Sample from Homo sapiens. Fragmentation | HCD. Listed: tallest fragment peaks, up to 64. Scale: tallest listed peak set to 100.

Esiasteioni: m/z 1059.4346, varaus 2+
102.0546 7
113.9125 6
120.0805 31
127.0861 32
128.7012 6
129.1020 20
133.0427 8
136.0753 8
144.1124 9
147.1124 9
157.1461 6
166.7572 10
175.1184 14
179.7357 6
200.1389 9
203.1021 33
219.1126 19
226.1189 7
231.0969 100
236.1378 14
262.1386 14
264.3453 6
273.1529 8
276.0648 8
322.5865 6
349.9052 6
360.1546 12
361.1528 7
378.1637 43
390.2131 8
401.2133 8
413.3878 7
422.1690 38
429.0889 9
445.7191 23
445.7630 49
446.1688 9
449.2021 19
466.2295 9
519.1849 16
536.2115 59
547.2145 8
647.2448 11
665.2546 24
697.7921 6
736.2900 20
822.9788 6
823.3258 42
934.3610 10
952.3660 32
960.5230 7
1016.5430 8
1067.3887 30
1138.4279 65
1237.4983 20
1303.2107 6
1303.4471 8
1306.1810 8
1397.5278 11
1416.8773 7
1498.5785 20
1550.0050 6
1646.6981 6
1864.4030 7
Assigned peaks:
102.0546  immonium E
120.0805  immonium F
129.1020  y1-H2O
133.0427  immonium C(cam)
147.1124  y1
203.1021  a2
219.1126  int FA
231.0969  b2
262.1386  y2
273.1529  int K[Carbamyl]T
276.0648  int C[Carbamidomethyl]D
360.1546  b3-H2O
361.1528  int TC[Carbamidomethyl]V
378.1637  b3
390.2131  int FAK[Carbamyl]
422.1690  y3
446.1688  int C[Carbamidomethyl]VAD
449.2021  b4
519.1849  y4-NH3
536.2115  y4
647.2448  y5-H2O
665.2546  y5
736.2900  y6
823.3258  y7
934.3610  y8-H2O
952.3660  y8
1067.3887  y9
1138.4279  y10
1237.4983  y11
1397.5278  y12
1498.5785  y13
Likeliest peptide: TEFAK[Carbamyl]TC[Carbamidomethyl]VADESAENC[Carbamidomethyl]DK, probability 0.99
Calculated monoisotopic mass: 2116.8677 Da
Error: -6.2 ppm
Cleavages seen: 16 of 17
Protein's organism: Homo sapiens
Observed mass: 2116.855 Da
Order taken from the database: T1-E2